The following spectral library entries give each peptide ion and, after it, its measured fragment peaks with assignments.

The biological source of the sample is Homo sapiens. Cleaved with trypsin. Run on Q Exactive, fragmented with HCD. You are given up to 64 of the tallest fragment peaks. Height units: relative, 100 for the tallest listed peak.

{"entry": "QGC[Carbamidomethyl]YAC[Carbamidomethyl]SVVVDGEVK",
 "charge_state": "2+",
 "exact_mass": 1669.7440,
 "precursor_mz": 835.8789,
 "mz": [101.071, 102.055, 110.493, 129.102, 130.086, 133.043, 136.076, 141.065, 147.113, 168.077, 169.060, 186.087, 218.059, 246.181, 255.109, 296.107, 301.097, 302.099, 324.102, 328.108, 329.091, 329.126, 346.117, 347.136, 357.215, 373.151, 395.137, 400.165, 401.154, 406.778, 432.245, 446.206, 464.160, 472.238, 492.154, 500.240, 547.273, 563.191, 646.342, 715.427, 745.410, 826.872, 844.475, 908.344, 931.512, 974.540, 1008.414, 1091.538, 1162.581, 1163.566, 1221.480, 1325.636, 1407.558],
 "height": [3, 4, 3, 12, 11, 29, 30, 3, 27, 14, 5, 15, 5, 30, 4, 10, 6, 12, 4, 5, 100, 6, 27, 4, 4, 4, 4, 3, 13, 3, 50, 4, 22, 4, 29, 5, 41, 29, 33, 4, 35, 13, 5, 5, 33, 4, 4, 40, 33, 20, 5, 14, 5],
 "assignment": ["a1", "immonium E", "", "y1-18", "y1-17", "immonium C(cam)", "immonium Y", "", "y1", "b2-18", "b2-17", "b2", "internal-GC[Carbamidomethyl]", "y2", "", "internal-C[Carbamidomethyl]Y-28", "", "internal-DGE", "internal-C[Carbamidomethyl]Y", "b3-18", "b3-17", "internal-C[Carbamidomethyl]SV-18", "b3", "internal-C[Carbamidomethyl]SV", "y3-18", "", "internal-C[Carbamidomethyl]YA", "", "", "", "y4", "internal-C[Carbamidomethyl]SVV", "", "", "b4-17", "", "y5", "b5-17", "y6", "", "y7", "precursor-18(2+)", "y8", "b8-18", "y9", "", "", "y10", "y11", "", "", "y12", "b13-18"]}
Assignment confidence: confident